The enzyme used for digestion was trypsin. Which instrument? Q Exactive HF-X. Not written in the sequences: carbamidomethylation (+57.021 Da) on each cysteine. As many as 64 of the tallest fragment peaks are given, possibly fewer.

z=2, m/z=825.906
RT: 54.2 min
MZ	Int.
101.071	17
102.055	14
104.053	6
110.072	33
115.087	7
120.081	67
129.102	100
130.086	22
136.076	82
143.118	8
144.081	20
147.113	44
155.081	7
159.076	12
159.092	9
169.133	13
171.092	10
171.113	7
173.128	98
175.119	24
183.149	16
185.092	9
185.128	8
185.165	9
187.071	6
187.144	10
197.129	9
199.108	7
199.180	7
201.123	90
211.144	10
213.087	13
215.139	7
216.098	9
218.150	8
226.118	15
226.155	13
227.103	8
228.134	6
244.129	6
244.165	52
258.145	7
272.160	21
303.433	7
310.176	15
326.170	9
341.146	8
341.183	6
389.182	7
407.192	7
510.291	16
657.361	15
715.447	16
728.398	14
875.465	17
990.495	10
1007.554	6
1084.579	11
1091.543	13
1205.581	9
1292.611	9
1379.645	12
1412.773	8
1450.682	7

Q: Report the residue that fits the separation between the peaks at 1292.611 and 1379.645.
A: Spacing 87.034 -> serine (S), residue mass 87.032.

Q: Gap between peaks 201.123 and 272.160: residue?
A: gap=71.037; residue=alanine (A); residue mass=71.037

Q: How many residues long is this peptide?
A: Number of residues: 15.

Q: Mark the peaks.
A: 147.11 -> y1, 310.18 -> y2, 510.29 -> y4, 657.36 -> y5, 728.40 -> y6, 875.47 -> y7, 990.50 -> y8, 1091.54 -> y9, 1205.58 -> y10, 1292.61 -> y11, 1379.65 -> y12, 1450.68 -> y13, 201.12 -> b2, 272.16 -> b3, 129.10 -> y1-H2O, 130.09 -> y1-NH3, 341.18 -> b4-H2O, 173.13 -> a2, 244.17 -> a3, 159.08 -> int. AS, 185.13 -> int. LA, 216.10 -> int. NT, 120.08 -> imm. F, 136.08 -> imm. Y

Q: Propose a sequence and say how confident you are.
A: SLASSNTDFAFSLYK, 0.99